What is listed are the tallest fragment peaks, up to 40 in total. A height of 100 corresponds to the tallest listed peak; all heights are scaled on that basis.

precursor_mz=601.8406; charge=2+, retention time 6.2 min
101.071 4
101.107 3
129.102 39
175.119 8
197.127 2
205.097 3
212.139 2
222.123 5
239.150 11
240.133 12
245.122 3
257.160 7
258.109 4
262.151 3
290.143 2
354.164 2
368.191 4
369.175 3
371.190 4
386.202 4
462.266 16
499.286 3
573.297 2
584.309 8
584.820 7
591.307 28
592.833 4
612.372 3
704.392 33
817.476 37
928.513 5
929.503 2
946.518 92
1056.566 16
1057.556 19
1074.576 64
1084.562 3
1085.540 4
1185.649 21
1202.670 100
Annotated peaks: 175.12 y1, 262.15 y2, 462.27 y4, 591.31 y5, 704.39 y6, 817.48 y7, 946.52 y8, 1074.58 y9, 257.16 b2, 386.20 b3, 499.29 b4, 612.37 b5, 245.12 y2-17, 573.30 y5-18, 928.51 y8-18, 1056.57 y9-18, 1057.56 y9-17, 239.15 b2-18, 240.13 b2-17, 368.19 b3-18, 369.18 b3-17, 101.11 a1, 592.83 parent-18(2+), 1202.67 parent, 258.11 internal QE, 371.19 internal QEL, 101.07 imm(Q)
Best hit: KQELIESISR
Chance of being right: 99%
Also possible: none close
Modified residues: none | Chemical formula: C51H91N15O18 | Bonds covered: 8 of 9 | Observed mass: 1201.667 Da | Order taken from the database: S7-I8

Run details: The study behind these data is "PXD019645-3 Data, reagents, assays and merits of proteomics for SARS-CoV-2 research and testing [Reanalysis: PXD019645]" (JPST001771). The proteins underwent trypsin digestion. For these measurements the instrument was Orbitrap Fusion Lumos.